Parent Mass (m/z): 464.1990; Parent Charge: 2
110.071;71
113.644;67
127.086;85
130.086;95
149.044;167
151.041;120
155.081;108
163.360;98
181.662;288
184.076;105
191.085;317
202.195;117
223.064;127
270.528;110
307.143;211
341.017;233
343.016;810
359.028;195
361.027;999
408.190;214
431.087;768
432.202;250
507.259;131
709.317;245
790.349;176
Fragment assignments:
130.086  y1-17
155.081  b2-64
191.085  a2
307.143  y2
408.190  y3
432.202  p-64(2+)
507.259  y4
709.317  y6
Interpretation: M(ox)ASDVTC(cam)K
Confidence in the match: almost certain, 99%
Chemical formula: C35H62N10O15S2
Calculated monoisotopic mass: 926.3838 Da
Share of listed intensity explained: 26%
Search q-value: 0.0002
Organism: Mycobacterium tuberculosis
Observed mass: 926.383 Da

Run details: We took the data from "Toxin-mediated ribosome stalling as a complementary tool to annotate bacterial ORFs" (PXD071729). Species: Mycobacterium tuberculosis H37Rv. Cleaved with trypsin. Measurements were performed with Orbitrap Eclipse as the instrument.